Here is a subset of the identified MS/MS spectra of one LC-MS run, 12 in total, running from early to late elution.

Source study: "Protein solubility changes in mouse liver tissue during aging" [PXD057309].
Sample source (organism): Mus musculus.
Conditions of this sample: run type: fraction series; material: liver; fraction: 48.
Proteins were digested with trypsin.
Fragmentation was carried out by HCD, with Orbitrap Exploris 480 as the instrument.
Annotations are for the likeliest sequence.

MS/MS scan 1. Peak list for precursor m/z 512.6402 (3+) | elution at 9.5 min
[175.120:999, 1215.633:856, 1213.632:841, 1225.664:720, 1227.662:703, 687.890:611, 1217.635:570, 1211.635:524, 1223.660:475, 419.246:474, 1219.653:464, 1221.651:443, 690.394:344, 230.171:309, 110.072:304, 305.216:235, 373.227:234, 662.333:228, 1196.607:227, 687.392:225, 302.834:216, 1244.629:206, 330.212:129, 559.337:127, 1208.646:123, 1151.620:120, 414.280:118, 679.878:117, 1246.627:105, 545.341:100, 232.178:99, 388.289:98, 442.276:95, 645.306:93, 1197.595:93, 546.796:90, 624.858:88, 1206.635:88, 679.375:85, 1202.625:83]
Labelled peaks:
175.120: y1
419.246: y3
110.072: Imm-H
305.216: intact tag
662.333: y5
559.337: b4(2+)
414.280: a1
442.276: b1
645.306: y5-NH3
624.858: b5(2+)
Best hit: (+304.21)-HK(+304.21)NEMLR
Probability correct: 99%
Other contenders: none in contention
Precursor mass error: +5.8 ppm; Share of listed intensity explained: 23%; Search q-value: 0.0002; Residues the ladder does not order: N3-E4

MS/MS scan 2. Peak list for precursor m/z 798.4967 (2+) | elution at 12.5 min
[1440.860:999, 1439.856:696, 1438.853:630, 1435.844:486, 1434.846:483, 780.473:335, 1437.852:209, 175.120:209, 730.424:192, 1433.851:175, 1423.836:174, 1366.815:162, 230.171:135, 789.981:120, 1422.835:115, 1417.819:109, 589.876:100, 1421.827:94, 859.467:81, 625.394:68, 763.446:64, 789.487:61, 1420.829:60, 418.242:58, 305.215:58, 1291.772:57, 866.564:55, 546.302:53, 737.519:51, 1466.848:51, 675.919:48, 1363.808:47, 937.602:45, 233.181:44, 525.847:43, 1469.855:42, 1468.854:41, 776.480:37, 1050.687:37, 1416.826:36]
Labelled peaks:
175.120: y1
730.424: y7
789.981: p-NH3(2+)
589.876: b5(2+)
859.467: y8
625.394: b6(2+)
789.487: p-H2O(2+)
418.242: y4
305.215: intact tag
866.564: b2
546.302: y5
737.519: b1
675.919: b7(2+)
937.602: b3
525.847: b4(2+)
1050.687: b4
Best hit: (+304.21)-K(+304.21)EAIQATAR
Probability correct: 99%
Other contenders: none in contention
Precursor mass error: +8.6 ppm; Share of listed intensity explained: 19%; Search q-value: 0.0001; Residues the ladder does not order: none

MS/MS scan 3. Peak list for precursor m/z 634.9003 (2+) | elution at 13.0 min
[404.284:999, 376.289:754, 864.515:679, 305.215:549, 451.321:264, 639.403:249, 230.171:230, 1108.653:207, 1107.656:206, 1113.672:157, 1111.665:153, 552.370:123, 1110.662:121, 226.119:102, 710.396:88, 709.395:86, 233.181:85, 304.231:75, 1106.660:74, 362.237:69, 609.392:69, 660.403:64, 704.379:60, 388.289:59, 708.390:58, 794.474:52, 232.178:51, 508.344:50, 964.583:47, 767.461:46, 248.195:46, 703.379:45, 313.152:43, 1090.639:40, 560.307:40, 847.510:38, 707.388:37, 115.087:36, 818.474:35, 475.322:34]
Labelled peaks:
305.215: intact tag
451.321: y1
362.237: b1
609.392: y3
660.403: b4
794.474: y5
508.344: y2
818.474: b6
475.322: b2
Best hit: (+304.21)-GIGQTGK(+304.21)
Probability correct: 90%
Other contenders: none in contention
Precursor mass error: +9.1 ppm; Share of listed intensity explained: 19%; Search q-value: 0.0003; Residues the ladder does not order: G3-Q4

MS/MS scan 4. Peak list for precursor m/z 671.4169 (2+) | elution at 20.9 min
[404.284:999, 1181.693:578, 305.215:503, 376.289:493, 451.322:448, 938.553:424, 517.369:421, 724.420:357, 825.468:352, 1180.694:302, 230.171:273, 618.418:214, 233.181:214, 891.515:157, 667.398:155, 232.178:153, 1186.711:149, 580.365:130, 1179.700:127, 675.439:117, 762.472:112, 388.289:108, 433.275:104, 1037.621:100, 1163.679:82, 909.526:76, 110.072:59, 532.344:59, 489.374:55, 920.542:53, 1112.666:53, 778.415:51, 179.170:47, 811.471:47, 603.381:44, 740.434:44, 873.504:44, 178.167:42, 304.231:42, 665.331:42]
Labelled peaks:
404.284: b1
305.215: intact tag
376.289: a1
451.322: y1
938.553: y6
517.369: b2
724.420: y4
825.468: y5
618.418: b3
891.515: b6
667.398: y3
580.365: y2
675.439: b4
762.472: b5
489.374: a2
920.542: y6-H2O
873.504: b6-H2O
Best hit: (+304.21)-VLTGSEK(+304.21)
Probability correct: 99%
Other contenders: none in contention
Precursor mass error: +2.4 ppm; Share of listed intensity explained: 64%; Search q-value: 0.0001; Residues the ladder does not order: none

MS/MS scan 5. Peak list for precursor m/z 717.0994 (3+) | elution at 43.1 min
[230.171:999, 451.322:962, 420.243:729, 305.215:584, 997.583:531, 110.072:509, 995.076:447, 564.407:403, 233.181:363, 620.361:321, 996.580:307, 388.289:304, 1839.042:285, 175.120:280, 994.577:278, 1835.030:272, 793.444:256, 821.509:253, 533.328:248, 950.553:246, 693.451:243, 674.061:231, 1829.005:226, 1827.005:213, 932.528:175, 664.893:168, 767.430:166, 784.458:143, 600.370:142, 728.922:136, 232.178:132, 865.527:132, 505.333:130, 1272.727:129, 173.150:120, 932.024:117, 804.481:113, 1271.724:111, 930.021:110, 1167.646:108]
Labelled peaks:
451.322: y1
420.243: b1
305.215: intact tag
564.407: y2
620.361: b3
793.444: b8(2+)
821.509: y4
533.328: b2
950.553: y5
693.451: y3
664.893: b6(2+)
767.430: b4
600.370: b5(2+)
728.922: b7(2+)
865.527: y9(2+)
505.333: a2
804.481: y4-NH3
Best hit: (+304.21)-DLSFK(+304.21)EQELK(+304.21)
Probability correct: 99%
Other contenders: none in contention
Precursor mass error: +7.0 ppm; Share of listed intensity explained: 45%; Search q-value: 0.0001; Residues the ladder does not order: none

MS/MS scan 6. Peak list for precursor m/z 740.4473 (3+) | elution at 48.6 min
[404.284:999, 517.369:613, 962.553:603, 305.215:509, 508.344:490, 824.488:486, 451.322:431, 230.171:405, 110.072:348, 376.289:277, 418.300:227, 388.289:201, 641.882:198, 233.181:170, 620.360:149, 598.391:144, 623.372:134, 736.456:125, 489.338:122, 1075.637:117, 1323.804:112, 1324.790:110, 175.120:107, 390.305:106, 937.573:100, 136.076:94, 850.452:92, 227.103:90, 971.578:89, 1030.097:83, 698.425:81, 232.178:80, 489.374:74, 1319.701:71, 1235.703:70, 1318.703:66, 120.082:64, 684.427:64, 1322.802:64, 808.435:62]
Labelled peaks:
305.215: intact tag
824.488: y4
451.322: y1
418.300: b1
641.882: b6(2+)
620.360: b3
598.391: y2
390.305: a1
937.573: y5
850.452: b5
698.425: b7(2+)
120.082: Imm-F
Best hit: (+304.21)-ISDTEK(+304.21)LPEFK(+304.21)
Probability correct: 99%
Other contenders: none in contention
Precursor mass error: +7.7 ppm; Share of listed intensity explained: 31%; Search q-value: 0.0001; Residues the ladder does not order: S2-D3, T4-E5, P8-E9

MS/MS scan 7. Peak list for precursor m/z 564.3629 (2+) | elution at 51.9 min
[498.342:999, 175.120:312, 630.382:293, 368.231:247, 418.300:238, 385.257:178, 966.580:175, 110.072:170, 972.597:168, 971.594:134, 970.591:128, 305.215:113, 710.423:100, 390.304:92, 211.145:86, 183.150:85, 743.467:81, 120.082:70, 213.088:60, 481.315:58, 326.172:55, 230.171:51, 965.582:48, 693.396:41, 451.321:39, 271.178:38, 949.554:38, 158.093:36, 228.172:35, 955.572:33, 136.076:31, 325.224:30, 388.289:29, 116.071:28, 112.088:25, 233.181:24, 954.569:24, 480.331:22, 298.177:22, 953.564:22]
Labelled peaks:
498.342: y4
175.120: y1
630.382: b3
368.231: y3-NH3
418.300: b1
385.257: y3
305.215: intact tag
710.423: y6
390.304: a1
211.145: int(IP)
183.150: int(IP-CO)
743.467: b4
213.088: int(PD)
481.315: y4-NH3
326.172: int(PDI)
693.396: y6-NH3
271.178: y2-NH3
158.093: y1-NH3
112.088: Imm-R-NH3
480.331: y4-H2O
Best hit: (+304.21)-LPDIPLR
Probability correct: 85%
Other contenders: none in contention
Precursor mass error: +6.9 ppm; Share of listed intensity explained: 71%; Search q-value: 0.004; Residues the ladder does not order: P2-D3, P5-L6

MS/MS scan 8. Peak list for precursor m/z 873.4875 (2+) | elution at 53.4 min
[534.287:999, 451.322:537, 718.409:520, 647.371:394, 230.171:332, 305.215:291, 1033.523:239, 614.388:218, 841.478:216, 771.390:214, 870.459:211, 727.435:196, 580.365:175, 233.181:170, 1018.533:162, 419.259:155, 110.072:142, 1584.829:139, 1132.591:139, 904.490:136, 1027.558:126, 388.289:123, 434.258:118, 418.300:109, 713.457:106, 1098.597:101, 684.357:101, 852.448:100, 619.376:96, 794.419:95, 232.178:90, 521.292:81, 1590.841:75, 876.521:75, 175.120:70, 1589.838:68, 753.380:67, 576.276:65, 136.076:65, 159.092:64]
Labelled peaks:
451.322: y1
305.215: intact tag
1033.523: b6
614.388: y2
771.390: b4
870.459: b5
1132.591: b7
434.258: b1
713.457: y3
684.357: b3
852.448: b5-H2O
521.292: b2
876.521: y4
753.380: b4-H2O
136.076: Imm-Y
Best hit: (+304.21)-ESYSVYVYK(+304.21)
Probability correct: 99%
Other contenders: none in contention
Precursor mass error: +4.1 ppm; Share of listed intensity explained: 35%; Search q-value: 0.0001; Residues the ladder does not order: none
Probably mixed in: (+304.21)-NDIAWNFEK(+304.21), charge 2, m/z 872.98; its peaks: b2 534.287, y2 580.365, b3 647.371, b4 718.409, y3 727.435, y4 841.478, b5 904.490, b6 1018.533, y5 1027.558, y6 1098.597

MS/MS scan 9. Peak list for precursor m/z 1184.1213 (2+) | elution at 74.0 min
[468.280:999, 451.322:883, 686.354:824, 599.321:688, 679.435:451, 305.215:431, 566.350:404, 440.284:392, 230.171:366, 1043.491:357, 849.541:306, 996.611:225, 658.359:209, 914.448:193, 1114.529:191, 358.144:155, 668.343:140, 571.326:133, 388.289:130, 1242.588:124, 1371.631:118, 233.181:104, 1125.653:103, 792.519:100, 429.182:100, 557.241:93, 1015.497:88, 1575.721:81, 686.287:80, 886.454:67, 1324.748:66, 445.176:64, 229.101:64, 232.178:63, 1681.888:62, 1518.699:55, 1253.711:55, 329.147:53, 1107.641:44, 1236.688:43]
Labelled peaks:
468.280: b1
451.322: y1
686.354: b3
599.321: b2
679.435: y3
305.215: intact tag
566.350: y2
440.284: a1
1043.491: b6
849.541: y5
996.611: y6
658.359: a3
914.448: b5
1114.529: b7
358.144: int(PME)
668.343: b3-H2O
571.326: a2
1242.588: b8
1371.631: b9
1125.653: y7
792.519: y4
429.182: int(PMEA)
557.241: int(PMEAQ)
1015.497: a6
1575.721: b11
686.287: int(PMEAQE)
886.454: a5
1324.748: y9
445.176: int(SPME)
229.101: int(PM)
1681.888: y12
1518.699: b10
1253.711: y8
329.147: int(EAQ)
1107.641: y7-H2O
1236.688: y8-NH3
Best hit: (+304.21)-YMSPMEAQEFGILDK(+304.21)
Probability correct: 99%
Other contenders: none in contention
Precursor mass error: +5.6 ppm; Share of listed intensity explained: 93%; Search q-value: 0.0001; Residues the ladder does not order: P4-M5

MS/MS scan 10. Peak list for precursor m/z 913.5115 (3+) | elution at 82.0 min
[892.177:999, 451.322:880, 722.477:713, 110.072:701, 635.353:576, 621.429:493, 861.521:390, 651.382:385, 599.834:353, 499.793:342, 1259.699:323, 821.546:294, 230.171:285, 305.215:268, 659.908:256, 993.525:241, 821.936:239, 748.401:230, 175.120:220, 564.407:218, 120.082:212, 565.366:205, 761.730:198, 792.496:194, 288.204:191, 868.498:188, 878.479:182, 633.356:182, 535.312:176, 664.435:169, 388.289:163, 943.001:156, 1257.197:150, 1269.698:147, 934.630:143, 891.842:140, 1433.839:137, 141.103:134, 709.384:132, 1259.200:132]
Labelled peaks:
892.177: p-CH4SO(3+)
305.215: intact tag
659.908: y8(2+)
175.120: y1
288.204: y2
633.356: b3
1433.839: y9
Best hit: (+304.21)-AQEANM(+15.99)NLLDEVLK(+304.21)QEIR
Probability correct: 90%
Other contenders: none in contention
Precursor mass error: +7.2 ppm; Share of listed intensity explained: 19%; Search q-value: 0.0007; Residues the ladder does not order: A1-E3, A4-L9, E11-E16

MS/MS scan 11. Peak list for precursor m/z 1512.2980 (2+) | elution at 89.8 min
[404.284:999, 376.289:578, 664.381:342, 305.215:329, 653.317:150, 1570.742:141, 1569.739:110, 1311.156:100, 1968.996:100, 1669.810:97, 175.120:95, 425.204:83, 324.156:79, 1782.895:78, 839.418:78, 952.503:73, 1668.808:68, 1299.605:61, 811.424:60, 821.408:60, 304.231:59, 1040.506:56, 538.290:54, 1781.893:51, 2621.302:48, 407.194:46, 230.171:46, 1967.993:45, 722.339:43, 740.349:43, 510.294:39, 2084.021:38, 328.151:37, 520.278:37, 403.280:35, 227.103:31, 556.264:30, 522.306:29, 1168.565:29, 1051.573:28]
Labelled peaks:
404.284: b1
376.289: a1
664.381: y6
305.215: intact tag
653.317: int(PPETID)
1570.742: y15 M+1
1569.739: y15
1968.996: y19 M+1
1669.810: y16 M+1
175.120: y1
425.204: int(PPET)
324.156: int(PPE)
1782.895: y17 M+1
1668.808: y16
1299.605: y12
1040.506: y10
538.290: int(PPETI)
1781.893: y17
1967.993: y19
328.151: int(PET)
227.103: int(PE)
556.264: int(PETID)
522.306: y4
1168.565: y11
Best hit: (+304.21)-VPPETIDSVIVGNVMQSSSDAAYLAR
Probability correct: 90%
Other contenders: none in contention
Precursor mass error: +6.9 ppm; Share of listed intensity explained: 82%; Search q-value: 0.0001; Residues the ladder does not order: P2-D7, S8-V9, G12-V14, S17-D20, Y23-A25

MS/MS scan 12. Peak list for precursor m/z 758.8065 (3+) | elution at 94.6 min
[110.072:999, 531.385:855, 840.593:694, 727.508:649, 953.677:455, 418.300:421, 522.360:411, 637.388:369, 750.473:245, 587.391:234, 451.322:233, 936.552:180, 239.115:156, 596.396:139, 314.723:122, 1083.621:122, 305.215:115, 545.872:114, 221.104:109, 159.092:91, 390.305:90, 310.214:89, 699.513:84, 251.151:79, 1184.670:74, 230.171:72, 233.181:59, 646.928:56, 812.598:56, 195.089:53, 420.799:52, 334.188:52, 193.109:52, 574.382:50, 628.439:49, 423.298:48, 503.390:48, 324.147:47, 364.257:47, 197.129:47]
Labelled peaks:
110.072: Imm-H
531.385: b2
840.593: b5
727.508: b4
953.677: b6
418.300: b1
522.360: y2
637.388: y3
750.473: y4
587.391: b8-H2O(2+)
451.322: y1
936.552: y5
239.115: int(HT)
596.396: b8(2+)
1083.621: y6
305.215: intact tag
545.872: b7(2+)
221.104: int(HT-H2O)
159.092: Imm-W
390.305: a1
310.214: int(LPV)
699.513: a4
251.151: int(IH)
1184.670: y7
812.598: a5
628.439: b3
423.298: int(LPVL)
503.390: a2
197.129: int(PV)
Best hit: (+304.21)-LLPVLIHTFWIDAK(+304.21)
Probability correct: 99%
Other contenders: none in contention
Precursor mass error: +7.9 ppm; Share of listed intensity explained: 92%; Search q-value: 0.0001; Residues the ladder does not order: none